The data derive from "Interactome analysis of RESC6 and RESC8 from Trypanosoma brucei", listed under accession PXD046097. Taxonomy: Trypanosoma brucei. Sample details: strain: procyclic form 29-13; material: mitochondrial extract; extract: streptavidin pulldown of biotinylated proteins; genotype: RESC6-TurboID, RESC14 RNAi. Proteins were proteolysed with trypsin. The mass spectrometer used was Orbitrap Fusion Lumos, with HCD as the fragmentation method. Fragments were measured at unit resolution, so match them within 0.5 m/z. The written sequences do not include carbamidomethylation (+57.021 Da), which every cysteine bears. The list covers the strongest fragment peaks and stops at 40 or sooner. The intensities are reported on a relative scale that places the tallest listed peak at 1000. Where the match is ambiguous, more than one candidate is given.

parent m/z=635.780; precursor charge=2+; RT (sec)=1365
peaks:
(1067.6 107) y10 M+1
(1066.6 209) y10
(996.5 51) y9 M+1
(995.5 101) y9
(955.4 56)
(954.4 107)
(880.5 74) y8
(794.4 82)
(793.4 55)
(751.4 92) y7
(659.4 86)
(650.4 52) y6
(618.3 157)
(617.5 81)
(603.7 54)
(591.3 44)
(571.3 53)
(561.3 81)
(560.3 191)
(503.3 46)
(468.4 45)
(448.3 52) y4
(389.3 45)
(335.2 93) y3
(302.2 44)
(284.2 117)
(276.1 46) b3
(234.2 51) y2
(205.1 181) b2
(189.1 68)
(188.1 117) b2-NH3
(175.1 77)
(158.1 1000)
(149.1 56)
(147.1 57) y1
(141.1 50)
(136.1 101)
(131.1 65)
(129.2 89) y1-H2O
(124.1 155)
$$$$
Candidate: GM[Oxidation]ADETSDITSK [0.99]
PTMs: oxidation on M2; Chemical formula: C49H83N13O24S; Calculated mass: 1269.5395 Da; Intensity explained: 32%; Bonds covered: 9 of 11; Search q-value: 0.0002; Order taken from the database: G1-M2, S7-D8